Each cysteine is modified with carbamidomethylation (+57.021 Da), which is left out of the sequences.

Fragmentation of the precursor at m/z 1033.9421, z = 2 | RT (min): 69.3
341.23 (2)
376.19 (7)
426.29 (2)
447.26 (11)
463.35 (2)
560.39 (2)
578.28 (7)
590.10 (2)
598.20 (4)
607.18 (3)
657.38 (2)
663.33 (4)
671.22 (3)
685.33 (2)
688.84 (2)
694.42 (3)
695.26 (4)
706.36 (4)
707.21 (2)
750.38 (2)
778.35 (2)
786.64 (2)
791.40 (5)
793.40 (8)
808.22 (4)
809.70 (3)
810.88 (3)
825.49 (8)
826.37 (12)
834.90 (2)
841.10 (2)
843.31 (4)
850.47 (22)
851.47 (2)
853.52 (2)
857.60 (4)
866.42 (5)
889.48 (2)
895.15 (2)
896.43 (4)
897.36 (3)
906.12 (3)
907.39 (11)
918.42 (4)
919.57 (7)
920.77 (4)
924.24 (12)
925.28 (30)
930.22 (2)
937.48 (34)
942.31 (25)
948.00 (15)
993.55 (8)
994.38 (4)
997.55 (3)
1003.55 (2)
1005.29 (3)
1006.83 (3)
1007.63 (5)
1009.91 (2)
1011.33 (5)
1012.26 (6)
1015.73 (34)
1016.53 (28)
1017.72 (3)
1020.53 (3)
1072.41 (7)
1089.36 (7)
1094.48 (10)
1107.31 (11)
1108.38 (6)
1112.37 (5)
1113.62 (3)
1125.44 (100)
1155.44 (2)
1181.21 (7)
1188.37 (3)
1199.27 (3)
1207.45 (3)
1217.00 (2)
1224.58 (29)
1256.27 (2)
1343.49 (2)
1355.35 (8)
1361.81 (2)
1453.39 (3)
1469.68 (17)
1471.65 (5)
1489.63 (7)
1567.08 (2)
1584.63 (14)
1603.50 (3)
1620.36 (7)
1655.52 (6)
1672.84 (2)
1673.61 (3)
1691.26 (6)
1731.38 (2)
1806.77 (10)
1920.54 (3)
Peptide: TAYFDNMVSTSGSQMADNK
Probability: 0.99
Mods: none | Chemical formula: C85H131N23O33S2 | Protein match: Protein JSN1 (JSN1, P47135) | Residues: 235-253 | Neutral mass: 2065.870 Da | Residues the ladder does not order: T1-A2, N6-M7, S9-T10, N18-K19
Peaks accounted for: 376.19 = y3, 447.26 = y4, 578.28 = y5, 598.20 = b5, 694.42 = b6-H2O, 695.26 = b6-NH3, 706.36 = y6, 707.21 = y6+i, 793.40 = y7, 825.49 = b7-H2O, 826.37 = b7-NH3, 843.31 = b7, 850.47 = y8, 851.47 = y8+i, 866.42 = y16^2, 925.28 = b8-NH3, 937.48 = y9, 942.31 = b8, 948.00 = y17^2, 1020.53 = y10-H2O, 1125.44 = y11, 1224.58 = y12, 1469.68 = y14, 1471.65 = b14-H2O, 1489.63 = b14, 1584.63 = y15, 1806.77 = b17

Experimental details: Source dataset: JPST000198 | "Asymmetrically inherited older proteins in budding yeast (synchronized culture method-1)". This sample is of Saccharomyces cerevisiae origin. Conditions of this sample: material: daughter cells; treatment: alpha-factor synchronization; time: one cell cycle after G1 release; fraction: fraction 3. Digest: trypsin. The experiment used LTQ Orbitrap as its mass spectrometer. Fragment masses are of low resolution, good to about 0.5 m/z.